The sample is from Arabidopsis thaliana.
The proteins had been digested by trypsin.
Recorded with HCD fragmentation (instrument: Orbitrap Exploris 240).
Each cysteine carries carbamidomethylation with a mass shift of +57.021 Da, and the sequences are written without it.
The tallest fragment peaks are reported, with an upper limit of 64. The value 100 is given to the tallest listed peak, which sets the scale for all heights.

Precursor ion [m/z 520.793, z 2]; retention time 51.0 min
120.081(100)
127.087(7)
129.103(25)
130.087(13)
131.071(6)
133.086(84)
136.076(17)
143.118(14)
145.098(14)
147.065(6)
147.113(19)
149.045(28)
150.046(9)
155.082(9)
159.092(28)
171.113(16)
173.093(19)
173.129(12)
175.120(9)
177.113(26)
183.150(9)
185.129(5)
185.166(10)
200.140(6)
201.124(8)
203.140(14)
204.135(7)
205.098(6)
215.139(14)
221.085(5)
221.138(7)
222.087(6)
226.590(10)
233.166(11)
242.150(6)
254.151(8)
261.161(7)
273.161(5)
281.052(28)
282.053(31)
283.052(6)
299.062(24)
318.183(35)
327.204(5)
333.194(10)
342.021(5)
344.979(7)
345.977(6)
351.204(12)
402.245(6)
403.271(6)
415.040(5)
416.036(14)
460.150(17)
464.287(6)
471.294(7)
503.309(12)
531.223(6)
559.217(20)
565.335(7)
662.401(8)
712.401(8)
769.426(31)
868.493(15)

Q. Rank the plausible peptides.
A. ATVGFTLFGK
Est. probability: 0.99
Also possible: none close

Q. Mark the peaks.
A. 147.113 y1 | 204.135 y2 | 351.204 y3 | 464.287 y4 | 565.335 y5 | 712.401 y6 | 769.426 y7 | 868.493 y8 | 173.093 b2 | 129.103 y1-H2O | 130.087 y1-NH3 | 333.194 y3-H2O | 155.082 b2-H2O | 254.151 b3-H2O | 145.098 a2 | 318.183 int(LFG) | 120.081 immonium F

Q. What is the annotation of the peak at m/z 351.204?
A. At m/z 351.204 the ion is y3, which denotes the last 3 residues (FGK), charge 1+.

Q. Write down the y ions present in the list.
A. y1, y2, y3, y4, y5, y6, y7 and y8.